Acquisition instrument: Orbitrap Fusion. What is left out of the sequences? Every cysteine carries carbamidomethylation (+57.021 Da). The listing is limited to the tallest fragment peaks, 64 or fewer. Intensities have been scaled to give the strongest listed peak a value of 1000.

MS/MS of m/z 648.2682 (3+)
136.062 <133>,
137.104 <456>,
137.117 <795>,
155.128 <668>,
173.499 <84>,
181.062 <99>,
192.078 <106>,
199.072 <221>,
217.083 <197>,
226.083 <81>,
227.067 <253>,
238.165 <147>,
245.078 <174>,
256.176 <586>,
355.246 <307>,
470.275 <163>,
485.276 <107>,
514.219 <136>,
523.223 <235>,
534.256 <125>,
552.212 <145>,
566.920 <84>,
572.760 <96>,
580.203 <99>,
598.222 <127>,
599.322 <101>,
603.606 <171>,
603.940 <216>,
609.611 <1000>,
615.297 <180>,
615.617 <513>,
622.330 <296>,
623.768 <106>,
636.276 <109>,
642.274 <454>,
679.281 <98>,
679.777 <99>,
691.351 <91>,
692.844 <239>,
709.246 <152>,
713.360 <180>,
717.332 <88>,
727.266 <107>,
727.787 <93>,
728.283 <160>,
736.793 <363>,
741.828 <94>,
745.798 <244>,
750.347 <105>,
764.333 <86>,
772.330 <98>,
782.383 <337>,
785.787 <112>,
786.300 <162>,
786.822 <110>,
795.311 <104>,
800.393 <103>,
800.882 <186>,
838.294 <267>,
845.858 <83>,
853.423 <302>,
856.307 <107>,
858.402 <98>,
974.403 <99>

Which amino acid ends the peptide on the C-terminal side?
Lysine (K)

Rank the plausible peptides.
EDTDHEEK(+8)AS(ph)NEDVTK(+8) (confidence 99%)

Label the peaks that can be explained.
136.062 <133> ?,
137.104 <456> ?,
137.117 <795> y1-H2O,
155.128 <668> y1,
173.499 <84> ?,
181.062 <99> ?,
192.078 <106> ?,
199.072 <221> ?,
217.083 <197> a2,
226.083 <81> ?,
227.067 <253> b2-H2O,
238.165 <147> y2-H2O,
245.078 <174> b2,
256.176 <586> y2,
355.246 <307> y3,
470.275 <163> y4,
485.276 <107> ?,
514.219 <136> ?,
523.223 <235> b9-H2O^2+,
534.256 <125> ?,
552.212 <145> ?,
566.920 <84> y14^3+,
572.760 <96> ?,
580.203 <99> b5-H2O,
598.222 <127> b5,
599.322 <101> y5,
603.606 <171> ?,
603.940 <216> ?,
609.611 <1000> ?,
615.297 <180> ?,
615.617 <513> prec-H3PO4^3+,
622.330 <296> ?,
623.768 <106> b11-H3PO4^2+,
636.276 <109> ?,
642.274 <454> prec-H2O^3+,
679.281 <98> ?,
679.777 <99> ?,
691.351 <91> ?,
692.844 <239> y12-H3PO4^2+,
709.246 <152> b6-H2O,
713.360 <180> y6,
717.332 <88> ?,
727.266 <107> b6,
727.787 <93> ?,
728.283 <160> b12-H2O^2+,
736.793 <363> ?,
741.828 <94> y12^2+,
745.798 <244> b13-H3PO4^2+,
750.347 <105> y13-H3PO4^2+,
764.333 <86> ?,
772.330 <98> ?,
782.383 <337> y7-H3PO4,
785.787 <112> b13-H2O^2+,
786.300 <162> b13-H2O^2+ isotope,
786.822 <110> ?,
795.311 <104> ?,
800.393 <103> ?,
800.882 <186> y14-H3PO4^2+,
838.294 <267> b7-H2O,
845.858 <83> b15-H3PO4^2+,
853.423 <302> y8-H3PO4,
856.307 <107> b7,
858.402 <98> y15-H3PO4^2+,
974.403 <99> b8-H2O